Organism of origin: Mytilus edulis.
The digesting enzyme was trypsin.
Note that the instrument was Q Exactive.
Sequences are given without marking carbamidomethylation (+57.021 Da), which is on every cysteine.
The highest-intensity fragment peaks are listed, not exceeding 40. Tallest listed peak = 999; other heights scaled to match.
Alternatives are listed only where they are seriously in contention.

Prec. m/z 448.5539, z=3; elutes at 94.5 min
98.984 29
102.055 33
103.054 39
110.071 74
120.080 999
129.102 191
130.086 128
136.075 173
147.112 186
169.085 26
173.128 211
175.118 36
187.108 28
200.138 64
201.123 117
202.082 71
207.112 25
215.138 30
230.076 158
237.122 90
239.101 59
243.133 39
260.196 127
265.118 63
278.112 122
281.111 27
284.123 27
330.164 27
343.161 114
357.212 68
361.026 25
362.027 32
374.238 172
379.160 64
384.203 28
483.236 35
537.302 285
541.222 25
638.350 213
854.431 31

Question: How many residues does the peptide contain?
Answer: Its length is 11 residues.

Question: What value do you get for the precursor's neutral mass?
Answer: The value is 1342.640 Da, the product of (m/z − 1.00728) and 3.

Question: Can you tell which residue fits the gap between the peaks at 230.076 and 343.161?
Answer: That is a gap of 113.085, so it matches leucine or isoleucine (L/I) (residue mass 113.084).

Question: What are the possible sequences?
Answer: NDLESFTYNLK
Probability correct: 99%
Alternatives: none

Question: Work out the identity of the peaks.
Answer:
ion	m/z
y1+	147.112
y2+	260.196
y3+	374.238
y4+	537.302
y5+	638.350
b2+	230.076
b3+	343.161
y1-H2O+	129.102
y1-NH3+	130.086
y3-NH3+	357.212
y6-H2O++	384.203
y7-H2O+	854.431
b5-H2O+	541.222
a2+	202.082
internal LE-CO	215.138
internal TY-CO	237.122
internal LE	243.133
internal TY	265.118
internal YN	278.112
internal LES	330.164
internal TYN	379.160
imm(E)	102.055
imm(F)	120.080
imm(Y)	136.075

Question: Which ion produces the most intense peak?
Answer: m/z 120.080, ion imm(F), the immonium ion of phenylalanine.